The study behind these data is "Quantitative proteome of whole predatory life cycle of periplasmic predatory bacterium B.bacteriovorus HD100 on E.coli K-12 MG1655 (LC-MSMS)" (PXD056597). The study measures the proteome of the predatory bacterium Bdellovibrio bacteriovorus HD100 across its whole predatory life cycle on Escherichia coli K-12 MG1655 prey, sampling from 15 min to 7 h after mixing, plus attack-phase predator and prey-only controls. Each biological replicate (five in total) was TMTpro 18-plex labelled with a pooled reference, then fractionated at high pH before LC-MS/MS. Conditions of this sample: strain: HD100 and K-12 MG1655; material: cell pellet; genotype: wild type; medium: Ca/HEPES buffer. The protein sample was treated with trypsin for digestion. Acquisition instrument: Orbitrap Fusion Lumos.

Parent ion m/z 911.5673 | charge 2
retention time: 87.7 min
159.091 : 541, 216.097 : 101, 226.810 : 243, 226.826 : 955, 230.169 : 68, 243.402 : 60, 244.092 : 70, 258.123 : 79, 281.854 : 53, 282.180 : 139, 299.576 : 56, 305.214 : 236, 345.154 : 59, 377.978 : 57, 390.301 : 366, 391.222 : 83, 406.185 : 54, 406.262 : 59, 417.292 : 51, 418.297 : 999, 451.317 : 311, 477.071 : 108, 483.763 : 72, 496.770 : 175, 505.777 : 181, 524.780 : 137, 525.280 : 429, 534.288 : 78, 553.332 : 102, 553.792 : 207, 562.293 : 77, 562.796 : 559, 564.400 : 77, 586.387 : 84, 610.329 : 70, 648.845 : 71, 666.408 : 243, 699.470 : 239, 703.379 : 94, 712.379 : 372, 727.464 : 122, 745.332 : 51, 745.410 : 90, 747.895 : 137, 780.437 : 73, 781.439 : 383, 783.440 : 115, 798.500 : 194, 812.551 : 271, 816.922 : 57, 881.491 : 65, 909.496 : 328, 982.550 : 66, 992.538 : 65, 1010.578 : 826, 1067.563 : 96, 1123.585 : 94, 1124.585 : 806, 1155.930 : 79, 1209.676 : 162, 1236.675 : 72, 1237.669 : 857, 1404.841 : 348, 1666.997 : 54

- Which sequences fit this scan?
  (tmtpro)-IPALIPDAYIK(tmtpro)
Estimated probability: 99%

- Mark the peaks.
  282.180: PAL internal, 305.214: intact tag, 390.301: a1, 418.297: b1, 451.317: y1, 553.332: y7-H2O++, 564.400: y2, 586.387: b3, 699.470: b4, 727.464: y3, 798.500: y4, 812.551: b5, 1010.578: y6, 1404.841: y10